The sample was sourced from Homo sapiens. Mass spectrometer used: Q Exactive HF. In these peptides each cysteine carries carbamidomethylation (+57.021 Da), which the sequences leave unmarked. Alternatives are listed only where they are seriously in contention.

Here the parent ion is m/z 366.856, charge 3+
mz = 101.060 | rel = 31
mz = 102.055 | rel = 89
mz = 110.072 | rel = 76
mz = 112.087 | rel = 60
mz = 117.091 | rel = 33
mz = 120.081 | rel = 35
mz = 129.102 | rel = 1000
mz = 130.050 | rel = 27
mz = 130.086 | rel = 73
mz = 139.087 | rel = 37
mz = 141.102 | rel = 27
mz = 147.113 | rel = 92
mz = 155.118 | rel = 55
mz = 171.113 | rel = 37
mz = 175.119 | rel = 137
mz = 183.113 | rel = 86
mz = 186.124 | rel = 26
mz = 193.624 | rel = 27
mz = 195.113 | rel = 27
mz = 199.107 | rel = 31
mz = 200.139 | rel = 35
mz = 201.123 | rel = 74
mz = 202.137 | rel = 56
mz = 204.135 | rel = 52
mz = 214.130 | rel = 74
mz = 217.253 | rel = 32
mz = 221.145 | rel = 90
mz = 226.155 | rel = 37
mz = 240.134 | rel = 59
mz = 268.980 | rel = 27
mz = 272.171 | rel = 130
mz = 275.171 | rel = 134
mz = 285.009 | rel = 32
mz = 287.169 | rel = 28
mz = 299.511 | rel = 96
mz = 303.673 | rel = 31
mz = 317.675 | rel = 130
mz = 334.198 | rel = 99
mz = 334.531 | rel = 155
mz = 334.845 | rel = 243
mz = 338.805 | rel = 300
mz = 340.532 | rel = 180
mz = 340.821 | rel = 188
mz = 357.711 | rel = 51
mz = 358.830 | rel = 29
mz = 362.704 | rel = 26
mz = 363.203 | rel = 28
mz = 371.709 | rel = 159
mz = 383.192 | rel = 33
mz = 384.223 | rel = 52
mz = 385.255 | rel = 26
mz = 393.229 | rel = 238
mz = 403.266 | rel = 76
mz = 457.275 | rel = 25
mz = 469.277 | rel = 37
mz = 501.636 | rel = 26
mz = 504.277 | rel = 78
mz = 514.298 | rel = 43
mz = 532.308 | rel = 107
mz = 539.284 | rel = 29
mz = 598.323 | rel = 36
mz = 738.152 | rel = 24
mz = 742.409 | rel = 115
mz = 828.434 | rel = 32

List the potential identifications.
1. SKAS(ph)LEKAGK (0.99)

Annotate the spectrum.
147.11 (y(1) +K), 204.14 (y(2) +G), 275.17 (y(3) +A), 403.27 (y(4) +K), 202.14 (y(4)^2), 532.31 (y(5) +E), 287.17 (b(3) +SKA), 129.10 (y(1)-18), 130.09 (y(1)-17), 186.12 (y(2)-18), 385.26 (y(4)-18), 193.62 (y(4)-17^2), 514.30 (y(5)-18), 357.71 (y(7)-98^2), 393.23 (y(8)-98^2), 457.28 (y(9)-98^2), 199.11 (b(2)-17), 469.28 (b(5)-98), 598.32 (b(6)-98), 334.20 (parent-98^3), 102.06 (imm. E)

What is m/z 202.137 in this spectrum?
Peak m/z 202.137 -> y(4)^2: the last 4 residues (KAGK), charge 2+.